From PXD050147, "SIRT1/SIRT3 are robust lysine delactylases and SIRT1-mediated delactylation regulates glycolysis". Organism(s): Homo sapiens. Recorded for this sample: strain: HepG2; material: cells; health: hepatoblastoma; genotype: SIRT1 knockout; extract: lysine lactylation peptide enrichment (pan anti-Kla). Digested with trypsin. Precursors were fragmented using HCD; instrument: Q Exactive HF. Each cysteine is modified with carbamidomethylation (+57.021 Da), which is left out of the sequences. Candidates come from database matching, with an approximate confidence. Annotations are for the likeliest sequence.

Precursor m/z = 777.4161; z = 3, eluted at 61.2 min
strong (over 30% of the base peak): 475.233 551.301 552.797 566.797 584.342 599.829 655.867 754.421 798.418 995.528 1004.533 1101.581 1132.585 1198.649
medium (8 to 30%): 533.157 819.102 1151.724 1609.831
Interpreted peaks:
1004.533 → y(10)
551.301 → y(11)++
1198.649 → y(12)
599.829 → y(12)++
754.421 → b(7)
995.528 → b(10)
1132.585 → b(11)
566.797 → b(11)++
Candidate: RPSAAAK[Lactyl]PSGHPPPGDFIALGSK
Confidence: 35%